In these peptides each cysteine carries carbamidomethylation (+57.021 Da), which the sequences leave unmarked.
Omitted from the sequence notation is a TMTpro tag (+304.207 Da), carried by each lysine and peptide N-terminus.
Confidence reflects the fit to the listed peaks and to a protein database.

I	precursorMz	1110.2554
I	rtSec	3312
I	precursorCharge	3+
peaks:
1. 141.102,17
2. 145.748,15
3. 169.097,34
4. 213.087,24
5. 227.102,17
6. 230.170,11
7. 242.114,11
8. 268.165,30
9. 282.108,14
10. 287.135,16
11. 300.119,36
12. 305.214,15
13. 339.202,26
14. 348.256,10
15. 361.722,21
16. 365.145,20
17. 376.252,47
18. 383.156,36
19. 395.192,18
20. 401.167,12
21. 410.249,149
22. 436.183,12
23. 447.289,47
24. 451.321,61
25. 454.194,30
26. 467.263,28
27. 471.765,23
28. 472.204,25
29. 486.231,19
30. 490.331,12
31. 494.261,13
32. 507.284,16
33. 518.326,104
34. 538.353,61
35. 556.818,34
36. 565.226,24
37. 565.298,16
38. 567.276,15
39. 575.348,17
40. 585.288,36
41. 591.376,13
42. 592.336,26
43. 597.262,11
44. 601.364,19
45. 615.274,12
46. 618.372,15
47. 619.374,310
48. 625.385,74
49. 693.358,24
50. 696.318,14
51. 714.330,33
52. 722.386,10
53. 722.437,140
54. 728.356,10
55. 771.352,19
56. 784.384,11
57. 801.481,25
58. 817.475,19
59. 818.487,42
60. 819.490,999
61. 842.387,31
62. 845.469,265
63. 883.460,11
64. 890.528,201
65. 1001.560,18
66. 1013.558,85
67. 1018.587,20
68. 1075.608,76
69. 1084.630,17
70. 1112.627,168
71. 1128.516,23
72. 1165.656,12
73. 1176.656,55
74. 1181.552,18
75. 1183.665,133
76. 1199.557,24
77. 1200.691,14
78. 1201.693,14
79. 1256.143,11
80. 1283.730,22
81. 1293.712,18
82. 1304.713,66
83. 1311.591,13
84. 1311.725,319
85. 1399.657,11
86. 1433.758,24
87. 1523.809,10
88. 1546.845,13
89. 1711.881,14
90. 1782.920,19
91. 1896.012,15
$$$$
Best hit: AAATPEPAVAQPDSTALEGATGQAPPSSK
How sure: firm
Calculated monoisotopic mass: 3327.7444 Da
Mass error: +0.0 ppm
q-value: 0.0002
Protein: CaM kinase-like vesicle-associated protein (Camkv, Q3UHL1)
Observed mass: 3327.744 Da
Order taken from the database: P5-E6, P7-A8, P12-D13, S14-T15, G19-A20
Fragment matches: {"451.321": "y1", "538.353": "y2", "625.385": "y3", "722.437": "y4", "361.722": "y4++", "819.490": "y5", "410.249": "y5++", "890.528": "y6", "1018.587": "y7", "1075.608": "y8", "1176.656": "y9", "1304.713": "y11", "1433.758": "y12", "1546.845": "y13", "376.252": "b1", "447.289": "b2", "518.326": "b3", "619.374": "b4", "845.469": "b6", "1013.558": "b8", "1112.627": "b9", "1183.665": "b10", "1311.725": "b11", "1523.809": "b13", "1711.881": "b15", "1782.920": "b16", "1896.012": "b17", "801.481": "y5-H2O", "1001.560": "y7-NH3", "601.364": "b4-H2O", "1165.656": "b10-H2O", "1293.712": "b11-H2O", "348.256": "a1", "490.331": "a3", "591.376": "a4", "817.475": "a6", "1084.630": "a9", "1283.730": "a11", "141.102": "int. PA-CO", "169.097": "int. PA", "213.087": "int. PD", "227.102": "int. PE", "268.165": "int. PAV", "282.108": "int. PDS-H2O", "287.135": "int. TGQ", "300.119": "int. PDS", "339.202": "int. PAVA", "395.192": "int. PEPA", "401.167": "int. PDST", "467.263": "int. PAVAQ", "472.204": "int. PDSTA", "494.261": "int. PEPAV", "565.298": "int. PEPAVA", "585.288": "int. PDSTAL", "305.214": "whole tag"}

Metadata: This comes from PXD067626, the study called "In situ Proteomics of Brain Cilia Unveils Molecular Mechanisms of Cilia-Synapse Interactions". The sample was sourced from Mus musculus. Recorded for this sample: extract: streptavidin-enriched biotinylated proteins; fraction: fraction 5. Proteins were proteolysed with trypsin. Fragment ions were generated by HCD.